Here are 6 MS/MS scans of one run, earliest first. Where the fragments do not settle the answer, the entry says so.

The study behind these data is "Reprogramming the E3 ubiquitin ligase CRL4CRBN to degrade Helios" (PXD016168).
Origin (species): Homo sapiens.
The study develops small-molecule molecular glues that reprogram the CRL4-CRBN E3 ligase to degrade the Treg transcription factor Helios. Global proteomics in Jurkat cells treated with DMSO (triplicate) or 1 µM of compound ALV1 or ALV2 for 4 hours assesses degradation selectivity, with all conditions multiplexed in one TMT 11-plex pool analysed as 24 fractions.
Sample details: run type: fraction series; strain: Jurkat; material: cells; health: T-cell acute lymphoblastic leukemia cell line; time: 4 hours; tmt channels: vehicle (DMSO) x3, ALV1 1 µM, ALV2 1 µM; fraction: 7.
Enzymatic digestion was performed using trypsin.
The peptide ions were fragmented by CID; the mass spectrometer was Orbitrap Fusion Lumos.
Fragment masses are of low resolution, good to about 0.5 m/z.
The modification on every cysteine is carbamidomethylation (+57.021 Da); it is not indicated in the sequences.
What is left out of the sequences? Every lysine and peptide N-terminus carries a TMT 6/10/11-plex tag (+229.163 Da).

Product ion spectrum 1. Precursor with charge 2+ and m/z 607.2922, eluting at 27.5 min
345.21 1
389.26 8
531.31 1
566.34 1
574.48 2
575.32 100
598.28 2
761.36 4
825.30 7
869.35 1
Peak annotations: 389.26 [y(3)], 345.21 [b(1)], 825.30 [b(5)], 598.28 [parent-H2O^2]
Suggested sequence: DMM[Oxidation]SDLTR [possible, 50%]; or DM[Oxidation]MSDLTR [possible, 40%]
Positional isomers that this scan does not fully resolve.
Organism: Homo sapiens

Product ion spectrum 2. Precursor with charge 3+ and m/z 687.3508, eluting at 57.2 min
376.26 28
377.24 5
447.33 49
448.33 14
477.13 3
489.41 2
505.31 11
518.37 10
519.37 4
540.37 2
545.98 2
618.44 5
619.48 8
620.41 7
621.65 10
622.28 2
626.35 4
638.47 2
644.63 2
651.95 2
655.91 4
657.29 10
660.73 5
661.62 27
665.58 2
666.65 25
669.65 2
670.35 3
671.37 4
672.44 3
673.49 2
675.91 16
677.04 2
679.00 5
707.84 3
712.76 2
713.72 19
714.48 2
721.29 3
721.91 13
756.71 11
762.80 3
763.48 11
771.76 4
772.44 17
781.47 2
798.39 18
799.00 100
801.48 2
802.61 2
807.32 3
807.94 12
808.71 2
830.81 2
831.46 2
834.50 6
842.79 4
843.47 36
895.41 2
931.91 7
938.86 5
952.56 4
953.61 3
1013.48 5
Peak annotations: 376.26 [y(1)], 447.33 [y(2)], 518.37 [y(3)], 619.48 [y(4)], 638.47 [b(4)], 952.56 [b(8)], 621.65 [b(10)^2], 798.39 [b(14)-H2O^2], 377.24 [y(1) M+1], 448.33 [y(2) M+1], 519.37 [y(3) M+1]
Suggested sequence: YSASSGGLCEEATAAK [probable, 90%]
Mods: only the fixed ones | Formula: C81[13C]8H144N20[15N]2O31S | Precursor mass error: +0.4 ppm | Organism: Homo sapiens | Order not fixed by the main ion series: Y1-S4, S5-L8, C9-E10, E11-A12

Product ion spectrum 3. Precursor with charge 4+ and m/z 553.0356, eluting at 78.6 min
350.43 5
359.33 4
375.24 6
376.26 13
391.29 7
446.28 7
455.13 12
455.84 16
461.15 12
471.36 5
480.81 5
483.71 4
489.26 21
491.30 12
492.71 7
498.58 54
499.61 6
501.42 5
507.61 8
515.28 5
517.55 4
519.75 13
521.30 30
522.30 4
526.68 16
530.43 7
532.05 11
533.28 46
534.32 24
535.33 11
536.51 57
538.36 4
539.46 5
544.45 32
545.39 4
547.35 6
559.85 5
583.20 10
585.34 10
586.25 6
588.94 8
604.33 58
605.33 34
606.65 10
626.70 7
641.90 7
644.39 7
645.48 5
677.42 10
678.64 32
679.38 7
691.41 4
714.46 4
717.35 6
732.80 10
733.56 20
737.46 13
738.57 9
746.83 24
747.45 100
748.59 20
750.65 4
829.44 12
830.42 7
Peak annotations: 375.24 [y(3)], 446.28 [y(4)], 533.28 [y(5)], 604.33 [y(6)], 717.35 [y(7)], 501.42 [y(9)^2], 461.15 [y(12)^3], 471.36 [b(2)], 585.34 [b(3)], 714.46 [b(4)], 829.44 [b(5)], 678.64 [b(9)^2], 746.83 [b(10)^2], 498.58 [b(10)^3], 515.28 [y(5)-H2O], 830.42 [b(5) M+1]
Suggested sequence: LQNEDEHIFHIASAAER [confident, 99%]
Mods: only the fixed ones | Formula: C93[13C]4H150N27[15N]O31 | Precursor mass error: +0.3 ppm | Organism: Homo sapiens | Order not fixed by the main ion series: L1-Q2, E6-I8, A15-R17

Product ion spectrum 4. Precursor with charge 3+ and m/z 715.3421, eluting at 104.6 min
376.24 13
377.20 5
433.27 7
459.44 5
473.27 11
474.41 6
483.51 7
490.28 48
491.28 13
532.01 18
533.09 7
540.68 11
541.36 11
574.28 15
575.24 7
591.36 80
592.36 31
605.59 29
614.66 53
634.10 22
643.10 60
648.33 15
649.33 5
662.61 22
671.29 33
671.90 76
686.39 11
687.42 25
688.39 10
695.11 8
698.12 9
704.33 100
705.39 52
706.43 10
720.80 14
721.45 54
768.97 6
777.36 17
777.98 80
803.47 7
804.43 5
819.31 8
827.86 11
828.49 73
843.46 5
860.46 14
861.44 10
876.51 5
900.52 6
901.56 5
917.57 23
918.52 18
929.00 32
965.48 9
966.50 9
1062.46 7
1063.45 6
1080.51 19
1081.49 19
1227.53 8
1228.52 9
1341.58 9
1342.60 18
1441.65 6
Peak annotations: 376.24 [y(3)], 490.28 [y(4)], 591.36 [y(5)], 704.33 [y(6)], 803.47 [y(7)], 860.46 [y(8)], 917.57 [y(9)], 459.44 [y(9)^2], 1342.60 [y(12)], 671.90 [y(12)^2], 648.33 [b(4)], 965.48 [b(7)], 1080.51 [b(8)], 1227.53 [b(9)], 614.66 [b(9)^2], 643.10 [b(10)^2], 1341.58 [b(11)], 671.29 [b(11)^2], 777.36 [b(13)^2], 827.86 [b(14)^2], 473.27 [y(4)-NH3], 574.28 [y(5)-NH3], 686.39 [y(6)-H2O], 843.46 [y(8)-NH3], 900.52 [y(9)-NH3], 1062.46 [b(8)-H2O], 605.59 [b(9)-H2O^2], 634.10 [b(10)-H2O^2], 687.42 [y(6)-NH3 or b(5)-H2O], 720.80 [b(12)^2 or y(13)^2], 575.24 [y(5)-NH3 M+1], 592.36 [y(5) M+1], 649.33 [b(4) M+1], 861.44 [y(8) M+1], 918.52 [y(9) M+1]
Suggested sequence: SDSEGPYDFGGVLTNSNR [confident, 99%]
Mods: only the fixed ones | Formula: C88[13C]4H139N24[15N]O34 | Precursor mass error: +1.1 ppm | Organism: Homo sapiens | Order not fixed by the main ion series: S1-E4, G5-P6, S16-R18

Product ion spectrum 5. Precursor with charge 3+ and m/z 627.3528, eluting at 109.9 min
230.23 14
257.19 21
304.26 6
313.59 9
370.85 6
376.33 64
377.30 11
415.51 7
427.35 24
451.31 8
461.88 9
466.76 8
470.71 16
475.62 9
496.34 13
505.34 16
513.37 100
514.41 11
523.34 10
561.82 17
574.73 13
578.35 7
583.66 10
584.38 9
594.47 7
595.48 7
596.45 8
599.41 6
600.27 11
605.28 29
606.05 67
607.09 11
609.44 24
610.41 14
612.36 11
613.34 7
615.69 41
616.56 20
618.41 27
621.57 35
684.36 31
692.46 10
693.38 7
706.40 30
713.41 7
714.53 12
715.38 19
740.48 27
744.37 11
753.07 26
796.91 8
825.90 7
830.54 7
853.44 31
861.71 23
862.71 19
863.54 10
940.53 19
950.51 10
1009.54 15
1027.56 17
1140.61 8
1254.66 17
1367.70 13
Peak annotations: 376.33 [y(1)], 513.37 [y(2)], 257.19 [y(2)^2], 740.48 [y(4)], 370.85 [y(4)^2], 578.35 [b(3)], 706.40 [b(4)], 853.44 [b(5)], 1140.61 [b(8)], 1254.66 [b(9)], 1367.70 [b(10)], 684.36 [b(10)^2], 753.07 [b(11)^2], 496.34 [y(2)-NH3], 609.44 [y(3)-NH3], 561.82 [b(8)-H2O^2], 427.35 [y(5)^2 or b(5)^2], 461.88 [b(6)-H2O^2 or y(6)-H2O^2], 470.71 [b(6)^2 or y(6)^2], 505.34 [b(7)-H2O^2 or y(7)-H2O^2], 744.37 [b(11)-NH3^2 or b(11)-H2O^2], 940.53 [b(6) or y(6)], 1027.56 [b(7) or y(7)], 621.57 [parent-H2O^3], 377.30 [y(1) M+1]
Suggested sequence: SFNQFSSLNIHK [confident, 99%]
Mods: only the fixed ones | Formula: C80[13C]8H136N20[15N]2O23 | Precursor mass error: +0.4 ppm | Organism: Homo sapiens | Order not fixed by the main ion series: S1-N3, S6-L8

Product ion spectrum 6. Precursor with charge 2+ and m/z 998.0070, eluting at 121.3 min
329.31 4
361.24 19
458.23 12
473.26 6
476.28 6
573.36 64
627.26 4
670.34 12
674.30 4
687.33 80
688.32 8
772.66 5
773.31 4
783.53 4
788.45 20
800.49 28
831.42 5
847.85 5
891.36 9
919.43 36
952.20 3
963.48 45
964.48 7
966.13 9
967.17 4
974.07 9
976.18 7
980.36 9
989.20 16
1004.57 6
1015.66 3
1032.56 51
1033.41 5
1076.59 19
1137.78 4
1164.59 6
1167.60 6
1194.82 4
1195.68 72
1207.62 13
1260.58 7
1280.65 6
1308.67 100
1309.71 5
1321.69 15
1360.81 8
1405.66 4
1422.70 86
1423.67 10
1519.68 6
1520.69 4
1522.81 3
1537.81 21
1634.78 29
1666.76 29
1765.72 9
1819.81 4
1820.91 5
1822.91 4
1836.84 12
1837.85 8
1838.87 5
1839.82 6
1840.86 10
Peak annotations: 361.24 [y(3)], 476.28 [y(4)], 687.33 [y(6)], 800.49 [y(7)], 963.48 [y(8)], 1076.59 [y(9)], 1207.62 [y(10)], 1321.69 [y(11)], 1422.70 [y(12)], 1537.81 [y(13)], 1666.76 [y(14)], 329.31 [b(1)], 573.36 [b(3)], 674.30 [b(4)], 788.45 [b(5)], 919.43 [b(6)], 1032.56 [b(7)], 1195.68 [b(8)], 1308.67 [b(9)], 1634.78 [b(12)], 1820.91 [b(14)], 670.34 [y(6)-NH3], 783.53 [y(7)-NH3], 473.26 [y(8)-H2O^2], 1015.66 [b(7)-NH3], 891.36 [a(6)], 1004.57 [a(7)], 1167.60 [a(8)], 1280.65 [a(9)], 458.23 [b(2) or y(4)-H2O], 989.20 [parent-H2O^2], 688.32 [y(6) M+1], 964.48 [y(8) M+1], 1033.41 [b(7) M+1], 1309.71 [b(9) M+1], 1423.67 [y(12) M+1]
Suggested sequence: VEDTNMIYIPNDSVR [confident, 99%]
Mods: only the fixed ones | Formula: C83[13C]4H140N21[15N]O29S | Precursor mass error: +0.6 ppm | Organism: Homo sapiens | Order not fixed by the main ion series: P10-N11, S13-V14